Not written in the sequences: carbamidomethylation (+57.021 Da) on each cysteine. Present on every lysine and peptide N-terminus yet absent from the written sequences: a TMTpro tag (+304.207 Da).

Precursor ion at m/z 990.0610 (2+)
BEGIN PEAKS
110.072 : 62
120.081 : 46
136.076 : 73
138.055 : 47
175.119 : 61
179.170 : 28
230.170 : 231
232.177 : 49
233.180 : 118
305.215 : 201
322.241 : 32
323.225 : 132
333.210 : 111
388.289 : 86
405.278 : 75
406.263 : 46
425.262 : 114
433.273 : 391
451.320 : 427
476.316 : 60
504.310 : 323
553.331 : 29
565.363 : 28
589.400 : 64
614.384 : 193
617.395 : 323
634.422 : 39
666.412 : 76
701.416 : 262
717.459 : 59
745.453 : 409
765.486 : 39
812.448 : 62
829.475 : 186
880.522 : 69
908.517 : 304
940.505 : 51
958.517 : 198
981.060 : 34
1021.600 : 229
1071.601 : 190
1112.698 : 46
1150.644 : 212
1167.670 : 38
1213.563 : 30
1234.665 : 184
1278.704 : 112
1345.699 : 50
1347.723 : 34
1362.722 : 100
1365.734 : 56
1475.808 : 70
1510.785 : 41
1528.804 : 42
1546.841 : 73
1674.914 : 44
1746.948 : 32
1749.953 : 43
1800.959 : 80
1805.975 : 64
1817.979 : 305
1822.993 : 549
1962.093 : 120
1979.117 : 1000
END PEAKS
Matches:
1) QALQYLEQSYK (0.99)
Elemental formula: C78[13C]14H145N17[15N]4O26
Monoisotopic mass: 1978.1021 Da
Error: +2.7 ppm
Intensity explained: 69%
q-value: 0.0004
Protein match: Nuclear pore complex protein Nup93 (NUP93, A0A9F2WBL9)
Measured neutral mass: 1978.107 Da
Residues whose order the peaks leave open: none
What each peak is: 136.076 -> Y immonium; 305.215 -> intact tag; 405.278 -> a(1); 433.273 -> b(1); 451.320 -> y(1); 476.316 -> a(2); 504.310 -> b(2); 589.400 -> a(3); 614.384 -> y(2); 617.395 -> b(3); 701.416 -> y(3); 717.459 -> a(4); 745.453 -> b(4); 812.448 -> y(4)-NH3; 829.475 -> y(4); 880.522 -> a(5); 908.517 -> b(5); 940.505 -> y(5)-H2O; 958.517 -> y(5); 981.060 -> precursor-H2O++; 1021.600 -> b(6); 1071.601 -> y(6); 1150.644 -> b(7); 1234.665 -> y(7); 1278.704 -> b(8); 1345.699 -> y(8)-NH3; 1347.723 -> b(9)-H2O; 1362.722 -> y(8); 1365.734 -> b(9); 1475.808 -> y(9); 1510.785 -> b(10)-H2O; 1528.804 -> b(10); 1546.841 -> y(10); 1979.117 -> precursor

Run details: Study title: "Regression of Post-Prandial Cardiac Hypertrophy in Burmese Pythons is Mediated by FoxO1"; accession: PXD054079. Species sampled: Python bivittatus. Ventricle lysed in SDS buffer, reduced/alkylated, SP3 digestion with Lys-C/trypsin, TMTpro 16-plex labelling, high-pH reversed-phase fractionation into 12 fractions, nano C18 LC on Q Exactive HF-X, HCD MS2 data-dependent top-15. The sample: material: heart ventricle tissue; mixed: pooled feeding timepoints (TMT multiplex). Peptides were generated by digestion with trypsin. MS instrument: Q Exactive HF-X. Processing: isotope clusters collapsed and converted to charge 1; other peaks left as measured.